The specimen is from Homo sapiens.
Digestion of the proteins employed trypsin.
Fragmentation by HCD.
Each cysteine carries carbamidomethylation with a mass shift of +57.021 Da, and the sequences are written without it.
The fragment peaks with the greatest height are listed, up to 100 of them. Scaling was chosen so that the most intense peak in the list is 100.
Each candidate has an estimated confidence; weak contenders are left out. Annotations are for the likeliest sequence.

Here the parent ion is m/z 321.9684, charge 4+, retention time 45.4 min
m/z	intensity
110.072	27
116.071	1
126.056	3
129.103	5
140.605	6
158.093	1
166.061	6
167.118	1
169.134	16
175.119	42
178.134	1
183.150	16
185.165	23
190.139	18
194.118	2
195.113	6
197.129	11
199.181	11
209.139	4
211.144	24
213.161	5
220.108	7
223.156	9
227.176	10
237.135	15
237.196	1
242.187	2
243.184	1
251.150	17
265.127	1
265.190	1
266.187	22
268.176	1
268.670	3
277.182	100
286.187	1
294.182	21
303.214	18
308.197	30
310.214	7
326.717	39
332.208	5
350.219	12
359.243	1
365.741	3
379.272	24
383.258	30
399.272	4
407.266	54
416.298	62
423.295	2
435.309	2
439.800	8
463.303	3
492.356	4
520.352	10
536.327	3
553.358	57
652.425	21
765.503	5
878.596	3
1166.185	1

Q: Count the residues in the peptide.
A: 11 residues in total.

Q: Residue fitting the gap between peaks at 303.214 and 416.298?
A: Observed difference: 113.084. Matching residue: leucine or isoleucine (L/I). Residue mass: 113.084.

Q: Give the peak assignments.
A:
110.07	imm. H
158.09	y1-NH3+
167.12	internal PP-CO
169.13	internal PV-CO
175.12	y1+
183.15	a2+
185.17	internal VL-CO
195.11	internal PP
197.13	internal PV
199.18	internal LL-CO
209.14	internal VH-CO
211.14	b2+
213.16	internal VL
223.16	internal HL-CO
227.18	internal LL
237.14	internal VH
242.19	internal LK
251.15	internal HL
268.67	y4-NH3++
277.18	y4++
286.19	y2-NH3+
294.18	internal PPV
303.21	y2+
308.20	b3+
310.21	internal PVL
326.72	y5++
350.22	internal LVH
379.27	a4+
383.26	y6++
399.27	y3-NH3+
407.27	b4+
416.30	y3+
423.30	internal PVLL
439.80	y7++
463.30	internal LLVH
492.36	a5+
520.35	b5+
536.33	y4-NH3+
553.36	y4+
652.43	y5+
765.50	y6+
878.60	y7+

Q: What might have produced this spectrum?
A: LPPVLLVHLKR - 0.98

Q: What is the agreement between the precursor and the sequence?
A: Theoretical m/z = 321.9683, thus error = +0.3 ppm.